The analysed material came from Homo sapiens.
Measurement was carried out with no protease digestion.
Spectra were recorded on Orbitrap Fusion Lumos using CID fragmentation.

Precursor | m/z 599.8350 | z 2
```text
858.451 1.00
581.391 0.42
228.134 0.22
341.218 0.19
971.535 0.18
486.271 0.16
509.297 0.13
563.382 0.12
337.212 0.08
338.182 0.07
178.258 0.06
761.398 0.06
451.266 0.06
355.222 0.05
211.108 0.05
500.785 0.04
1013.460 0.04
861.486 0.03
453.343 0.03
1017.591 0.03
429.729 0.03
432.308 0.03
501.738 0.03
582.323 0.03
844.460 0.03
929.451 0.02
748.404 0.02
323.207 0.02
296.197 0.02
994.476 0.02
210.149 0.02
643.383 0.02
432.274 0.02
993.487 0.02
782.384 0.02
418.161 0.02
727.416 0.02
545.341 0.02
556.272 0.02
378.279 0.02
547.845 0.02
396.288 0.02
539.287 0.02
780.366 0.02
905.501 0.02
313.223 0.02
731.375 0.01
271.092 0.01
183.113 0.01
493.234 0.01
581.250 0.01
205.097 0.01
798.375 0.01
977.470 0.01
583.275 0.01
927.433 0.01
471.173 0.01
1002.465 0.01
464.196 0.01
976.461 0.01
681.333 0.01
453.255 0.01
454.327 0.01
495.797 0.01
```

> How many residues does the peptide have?
The peptide has 9 residues.

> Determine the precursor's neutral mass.
1197.655 Da, i.e. (m/z − 1.00728) × 2.

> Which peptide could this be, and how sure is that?
LNLPYFLRY 99%

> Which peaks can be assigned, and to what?
211.108: b2-NH3, 228.134: b2, 313.223: a3, 323.207: b3-H2O, 338.182: y2, 341.218: b3, 429.729: y6++, 451.266: y3, 486.271: y7++, 500.785: b8-NH3++, 509.297: b8++, 731.375: b6-NH3, 748.404: b6, 761.398: y5, 844.460: b7-NH3, 858.451: y6, 861.486: b7, 971.535: y7, 1017.591: b8

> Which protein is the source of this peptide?
E3 ubiquitin-protein ligase UBR4 (UBR4, Q5T4S7), residues 261 to 269.